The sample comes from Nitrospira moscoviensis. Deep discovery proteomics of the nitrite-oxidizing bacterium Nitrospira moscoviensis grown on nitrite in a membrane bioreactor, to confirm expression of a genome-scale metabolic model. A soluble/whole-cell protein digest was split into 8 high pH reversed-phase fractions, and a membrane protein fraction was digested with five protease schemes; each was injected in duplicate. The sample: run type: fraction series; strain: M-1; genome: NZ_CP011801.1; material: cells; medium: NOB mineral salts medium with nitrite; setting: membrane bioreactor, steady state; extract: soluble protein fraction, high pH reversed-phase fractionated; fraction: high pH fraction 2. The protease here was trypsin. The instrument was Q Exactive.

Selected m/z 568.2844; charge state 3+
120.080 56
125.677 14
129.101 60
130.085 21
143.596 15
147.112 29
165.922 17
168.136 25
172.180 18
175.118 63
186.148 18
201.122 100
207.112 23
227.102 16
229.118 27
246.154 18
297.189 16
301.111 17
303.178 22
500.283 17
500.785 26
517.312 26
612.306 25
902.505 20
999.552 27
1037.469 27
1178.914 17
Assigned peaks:
y1 +R: 175.118
y5: 517.312
y9: 902.505
y10 +P: 999.552
y10^2: 500.283
b2 +DL: 229.118
a2: 201.122
int PAK: 297.189
Best hit: DLMGATDPAKADAGTIR
Estimated confidence: 90%
Modified residues: none
Molecular formula: C70H119N21O26S
Calculated monoisotopic mass: 1701.8356 Da
Precursor mass error: -2.5 ppm
Matched intensity: 39%
Backbone bonds with an ion: 5 of 16
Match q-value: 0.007
Taxon: Nitrospira moscoviensis